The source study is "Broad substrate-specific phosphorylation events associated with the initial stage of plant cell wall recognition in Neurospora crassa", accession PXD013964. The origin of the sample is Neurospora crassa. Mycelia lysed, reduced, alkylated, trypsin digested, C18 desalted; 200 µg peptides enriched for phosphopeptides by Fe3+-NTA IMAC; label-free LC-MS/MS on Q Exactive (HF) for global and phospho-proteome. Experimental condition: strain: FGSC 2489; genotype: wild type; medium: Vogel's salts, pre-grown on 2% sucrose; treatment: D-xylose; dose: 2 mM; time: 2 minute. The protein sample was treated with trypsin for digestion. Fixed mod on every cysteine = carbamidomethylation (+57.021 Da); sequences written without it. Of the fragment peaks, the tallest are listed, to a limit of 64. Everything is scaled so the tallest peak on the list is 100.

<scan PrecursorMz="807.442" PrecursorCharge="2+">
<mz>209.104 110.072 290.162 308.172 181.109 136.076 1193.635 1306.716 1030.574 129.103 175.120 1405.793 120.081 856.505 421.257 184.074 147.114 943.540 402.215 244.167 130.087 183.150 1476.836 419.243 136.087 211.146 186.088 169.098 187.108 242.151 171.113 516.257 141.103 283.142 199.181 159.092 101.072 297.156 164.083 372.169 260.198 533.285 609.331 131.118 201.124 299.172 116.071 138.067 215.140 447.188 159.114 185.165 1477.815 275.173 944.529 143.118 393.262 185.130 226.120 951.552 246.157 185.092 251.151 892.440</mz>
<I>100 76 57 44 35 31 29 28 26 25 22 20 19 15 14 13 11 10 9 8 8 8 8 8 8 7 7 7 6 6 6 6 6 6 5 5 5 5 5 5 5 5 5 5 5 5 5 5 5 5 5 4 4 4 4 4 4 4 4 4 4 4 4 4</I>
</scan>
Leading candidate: HAVIYSSPIINPFR
Assignment confidence: 99%
Close rivals: -
Theoretical neutral mass: 1612.8726 Da; Intensity explained: 72%; Bonds covered: 10 of 13; Protein match: RRM domain-containing protein (NCU02152, V5IQ03); Location: 178-191; Precursor neutral mass: 1612.869 Da
Annotation: 175.120 (y(1)); 419.243 (y(3)); 533.285 (y(4)); 856.505 (y(7)); 943.540 (y(8)); 1030.574 (y(9)); 1193.635 (y(10)); 1306.716 (y(11)); 1405.793 (y(12)); 1476.836 (y(13)); 209.104 (b(2)); 308.172 (b(3)); 421.257 (b(4)); 402.215 (y(3)-NH3); 516.257 (y(4)-NH3); 290.162 (b(3)-H2O); 181.109 (a(2)); 393.262 (a(4)); 143.118 (int AV-CO); 171.113 (int AV); 183.150 (int PI-CO); 185.092 (int SP); 211.146 (int PI); 110.072 (immonium H); 120.081 (immonium F); 136.076 (immonium Y)